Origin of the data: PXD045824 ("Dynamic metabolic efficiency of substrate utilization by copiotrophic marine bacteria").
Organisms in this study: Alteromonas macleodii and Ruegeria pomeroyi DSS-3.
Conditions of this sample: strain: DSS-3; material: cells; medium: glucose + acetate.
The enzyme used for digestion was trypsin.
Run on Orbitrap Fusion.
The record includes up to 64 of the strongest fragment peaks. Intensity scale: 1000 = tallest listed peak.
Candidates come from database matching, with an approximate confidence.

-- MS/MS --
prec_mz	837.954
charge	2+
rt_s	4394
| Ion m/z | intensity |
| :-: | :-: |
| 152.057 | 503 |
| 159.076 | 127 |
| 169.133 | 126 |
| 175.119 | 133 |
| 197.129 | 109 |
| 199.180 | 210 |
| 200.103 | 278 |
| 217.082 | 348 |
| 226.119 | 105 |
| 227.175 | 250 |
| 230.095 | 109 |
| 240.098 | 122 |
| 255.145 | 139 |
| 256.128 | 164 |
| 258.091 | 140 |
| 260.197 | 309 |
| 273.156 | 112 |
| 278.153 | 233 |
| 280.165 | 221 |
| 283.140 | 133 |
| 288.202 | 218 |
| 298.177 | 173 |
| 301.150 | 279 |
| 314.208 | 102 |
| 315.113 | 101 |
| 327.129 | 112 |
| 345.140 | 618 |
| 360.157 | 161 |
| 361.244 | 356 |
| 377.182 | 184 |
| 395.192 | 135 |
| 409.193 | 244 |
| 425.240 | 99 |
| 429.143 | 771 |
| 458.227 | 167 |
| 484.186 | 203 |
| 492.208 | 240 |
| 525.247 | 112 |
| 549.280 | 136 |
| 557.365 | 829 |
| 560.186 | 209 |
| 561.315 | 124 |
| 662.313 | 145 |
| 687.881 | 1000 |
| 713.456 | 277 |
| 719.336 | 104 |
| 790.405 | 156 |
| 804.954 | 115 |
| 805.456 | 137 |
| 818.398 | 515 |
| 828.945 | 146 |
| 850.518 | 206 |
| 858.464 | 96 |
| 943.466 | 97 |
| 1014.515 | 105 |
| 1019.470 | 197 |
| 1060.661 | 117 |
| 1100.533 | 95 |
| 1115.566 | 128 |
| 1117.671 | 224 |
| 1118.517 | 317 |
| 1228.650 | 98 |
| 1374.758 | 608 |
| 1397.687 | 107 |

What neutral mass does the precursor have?
From (m/z − 1.00728) × 2 we get 1673.893 Da.

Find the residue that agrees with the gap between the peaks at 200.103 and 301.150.
The difference is 101.047, which corresponds to threonine (T), residue mass 101.048.

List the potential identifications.
AAGTPC[Carbamidomethyl]GPLHGVPVTIK
Reliability: 99%

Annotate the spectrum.
b3 = 200.103 | internal GTP = 256.128 | y2 = 260.197 | a4 = 273.156 | internal PVT-H2O = 280.165 | b4-H2O = 283.140 | internal PVT = 298.177 | b4 = 301.150 | internal VTI = 314.208 | internal PC[Carbamidomethyl]G = 315.113 | y3 = 361.244 | internal PC[Carbamidomethyl]GPL = 525.247 | y5 = 557.365 | y13(2+) = 687.881 | y7 = 713.456 | prec-H2O(2+) = 828.945 | y8 = 850.518 | b11 = 1019.470 | b12-H2O = 1100.533 | y11 = 1117.671 | y13 = 1374.758 | b15-H2O = 1397.687

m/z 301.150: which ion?
The signal at m/z 301.150 is annotated b4: the first 4 residues (AAGT), charge 1+.